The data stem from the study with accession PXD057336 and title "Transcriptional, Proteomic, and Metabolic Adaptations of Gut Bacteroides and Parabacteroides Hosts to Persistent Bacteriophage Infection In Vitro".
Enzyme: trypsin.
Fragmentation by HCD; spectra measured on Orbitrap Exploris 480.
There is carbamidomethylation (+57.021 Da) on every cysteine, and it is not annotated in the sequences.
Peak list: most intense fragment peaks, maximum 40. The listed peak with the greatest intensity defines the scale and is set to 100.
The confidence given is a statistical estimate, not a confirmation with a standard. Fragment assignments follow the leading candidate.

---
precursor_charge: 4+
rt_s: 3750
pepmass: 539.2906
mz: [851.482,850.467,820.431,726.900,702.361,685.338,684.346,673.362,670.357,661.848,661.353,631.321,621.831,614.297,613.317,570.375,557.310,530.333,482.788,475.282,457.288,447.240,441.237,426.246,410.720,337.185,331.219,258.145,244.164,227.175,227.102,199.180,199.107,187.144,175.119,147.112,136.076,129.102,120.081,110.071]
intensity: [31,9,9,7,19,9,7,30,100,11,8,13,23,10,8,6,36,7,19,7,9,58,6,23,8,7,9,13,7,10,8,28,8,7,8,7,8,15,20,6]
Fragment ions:
| m/z | ion |
|---|---|
| 120.081 | immonium F |
| 175.119 | y1 |
| 199.107 | int. PE-CO |
| 227.102 | int. PE |
| 331.219 | y2 |
| 447.240 | y12+++ |
| 557.310 | y10++ |
| 614.297 | b5-NH3 |
| 621.831 | y11++ |
| 631.321 | b5 |
| 661.353 | y12-H2O++ |
| 661.848 | y12-NH3++ |
| 670.357 | y12++ |
| 684.346 | b6-H2O |
| 702.361 | b6 |
| 726.900 | y13++ |
First choice: QQLNFALPEGASIKPNDRR (prob. 0.90)
Precursor error: -0.4 ppm; Matched intensity: 54%; Bond coverage: 7 of 18; Measured neutral mass: 2153.133 Da